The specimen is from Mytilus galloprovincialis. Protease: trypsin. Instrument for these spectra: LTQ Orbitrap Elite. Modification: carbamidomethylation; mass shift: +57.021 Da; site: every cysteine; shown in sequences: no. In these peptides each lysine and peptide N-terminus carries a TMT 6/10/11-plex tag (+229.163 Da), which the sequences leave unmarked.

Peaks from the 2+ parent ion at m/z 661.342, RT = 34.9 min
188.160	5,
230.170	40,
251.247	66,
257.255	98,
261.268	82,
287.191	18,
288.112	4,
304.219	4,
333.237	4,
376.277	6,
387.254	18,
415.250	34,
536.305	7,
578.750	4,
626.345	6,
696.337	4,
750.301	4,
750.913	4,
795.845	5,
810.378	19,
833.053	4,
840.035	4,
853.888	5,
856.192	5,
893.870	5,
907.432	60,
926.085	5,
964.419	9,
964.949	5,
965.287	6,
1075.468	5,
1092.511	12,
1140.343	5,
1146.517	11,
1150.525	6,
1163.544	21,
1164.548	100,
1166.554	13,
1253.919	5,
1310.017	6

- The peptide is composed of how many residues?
  Residues: 7.

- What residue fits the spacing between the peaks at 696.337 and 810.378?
  The difference is 114.041, which corresponds to asparagine (N), residue mass 114.043.

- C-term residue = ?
  Lysine (K).

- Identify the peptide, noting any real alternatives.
  GQPNCCK
Posterior probability: 99%

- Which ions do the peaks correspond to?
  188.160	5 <unassigned>,
230.170	40 <tag ion>,
251.247	66 <unassigned>,
257.255	98 <unassigned>,
261.268	82 <unassigned>,
287.191	18 <b1>,
288.112	4 <unassigned>,
304.219	4 <unassigned>,
333.237	4 <unassigned>,
376.277	6 <y1>,
387.254	18 <a2>,
415.250	34 <b2>,
536.305	7 <y2>,
578.750	4 <unassigned>,
626.345	6 <b4>,
696.337	4 <y3>,
750.301	4 <unassigned>,
750.913	4 <unassigned>,
795.845	5 <unassigned>,
810.378	19 <y4>,
833.053	4 <unassigned>,
840.035	4 <unassigned>,
853.888	5 <unassigned>,
856.192	5 <unassigned>,
893.870	5 <unassigned>,
907.432	60 <y5>,
926.085	5 <unassigned>,
964.419	9 <unassigned>,
964.949	5 <unassigned>,
965.287	6 <unassigned>,
1075.468	5 <unassigned>,
1092.511	12 <unassigned>,
1140.343	5 <unassigned>,
1146.517	11 <unassigned>,
1150.525	6 <unassigned>,
1163.544	21 <unassigned>,
1164.548	100 <unassigned>,
1166.554	13 <unassigned>,
1253.919	5 <unassigned>,
1310.017	6 <unassigned>